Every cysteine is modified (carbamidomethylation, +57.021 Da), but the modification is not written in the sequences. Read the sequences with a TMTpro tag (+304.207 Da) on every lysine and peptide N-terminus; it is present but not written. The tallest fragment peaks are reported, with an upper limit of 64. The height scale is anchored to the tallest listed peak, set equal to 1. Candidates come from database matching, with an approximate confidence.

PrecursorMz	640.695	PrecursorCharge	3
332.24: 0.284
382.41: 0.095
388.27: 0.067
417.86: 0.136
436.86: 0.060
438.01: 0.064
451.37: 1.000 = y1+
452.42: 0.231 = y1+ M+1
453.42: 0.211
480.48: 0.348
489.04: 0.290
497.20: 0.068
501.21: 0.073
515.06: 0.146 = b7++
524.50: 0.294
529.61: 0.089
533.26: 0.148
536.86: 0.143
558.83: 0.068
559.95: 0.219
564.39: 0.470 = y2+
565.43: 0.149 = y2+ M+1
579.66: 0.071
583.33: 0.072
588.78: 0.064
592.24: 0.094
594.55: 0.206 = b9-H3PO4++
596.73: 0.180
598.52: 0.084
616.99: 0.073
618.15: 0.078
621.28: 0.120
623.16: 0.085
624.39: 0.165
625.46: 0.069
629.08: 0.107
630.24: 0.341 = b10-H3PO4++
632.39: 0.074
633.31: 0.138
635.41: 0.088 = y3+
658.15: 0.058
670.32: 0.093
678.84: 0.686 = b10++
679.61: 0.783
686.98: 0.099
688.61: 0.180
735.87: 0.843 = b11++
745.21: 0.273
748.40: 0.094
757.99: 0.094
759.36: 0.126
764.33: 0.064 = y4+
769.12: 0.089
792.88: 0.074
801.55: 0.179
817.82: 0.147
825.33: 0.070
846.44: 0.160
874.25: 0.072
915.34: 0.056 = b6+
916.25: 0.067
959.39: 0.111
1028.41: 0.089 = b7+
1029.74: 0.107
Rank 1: ISGTT(+79.97)ALQEALK - 55%; alternatively IS(+79.97)GTTALQEALK - 25%; alternatively ISGT(+79.97)TALQEALK - 15%
The doubt is over which residue is modified.
Neutral mass: 1919.063 Da

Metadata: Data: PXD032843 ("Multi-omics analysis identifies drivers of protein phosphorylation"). This one is from Mus musculus. The protease used was trypsin. Precursor fragmentation: CID. Fragment m/z values are accurate only to about 0.5.